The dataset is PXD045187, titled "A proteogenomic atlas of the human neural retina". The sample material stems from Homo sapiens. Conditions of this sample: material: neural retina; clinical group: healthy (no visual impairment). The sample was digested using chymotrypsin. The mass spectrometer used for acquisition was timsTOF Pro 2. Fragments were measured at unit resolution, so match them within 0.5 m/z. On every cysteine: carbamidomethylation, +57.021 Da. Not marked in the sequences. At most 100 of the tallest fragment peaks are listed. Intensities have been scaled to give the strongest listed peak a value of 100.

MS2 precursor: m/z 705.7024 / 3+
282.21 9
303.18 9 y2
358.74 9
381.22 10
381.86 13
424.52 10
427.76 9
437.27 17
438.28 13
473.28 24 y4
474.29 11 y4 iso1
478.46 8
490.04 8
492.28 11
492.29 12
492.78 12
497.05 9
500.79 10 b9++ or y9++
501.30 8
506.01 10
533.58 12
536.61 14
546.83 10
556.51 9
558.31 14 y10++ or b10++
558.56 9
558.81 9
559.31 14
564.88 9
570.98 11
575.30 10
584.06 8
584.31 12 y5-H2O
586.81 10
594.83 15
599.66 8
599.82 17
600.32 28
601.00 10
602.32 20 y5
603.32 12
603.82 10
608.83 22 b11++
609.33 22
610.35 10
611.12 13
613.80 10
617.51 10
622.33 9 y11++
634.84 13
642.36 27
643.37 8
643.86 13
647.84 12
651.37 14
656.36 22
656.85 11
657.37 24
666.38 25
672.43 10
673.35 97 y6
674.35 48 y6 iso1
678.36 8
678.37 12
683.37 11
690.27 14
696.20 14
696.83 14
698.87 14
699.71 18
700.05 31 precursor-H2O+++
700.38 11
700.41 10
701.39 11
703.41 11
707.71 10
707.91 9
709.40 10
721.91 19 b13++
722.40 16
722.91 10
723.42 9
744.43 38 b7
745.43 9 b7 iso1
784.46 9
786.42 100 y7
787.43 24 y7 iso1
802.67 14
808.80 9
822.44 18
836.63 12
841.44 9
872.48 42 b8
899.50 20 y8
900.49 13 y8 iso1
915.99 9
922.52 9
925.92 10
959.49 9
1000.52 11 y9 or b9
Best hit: FNRIGGVQQDTILAEGLHF 99%
Mods: none
Chemical formula: C95H147N27O28
Calculated mass: 2114.0909 Da
Intensity explained: 38%
Bond coverage: 8 of 18
Organism: Homo sapiens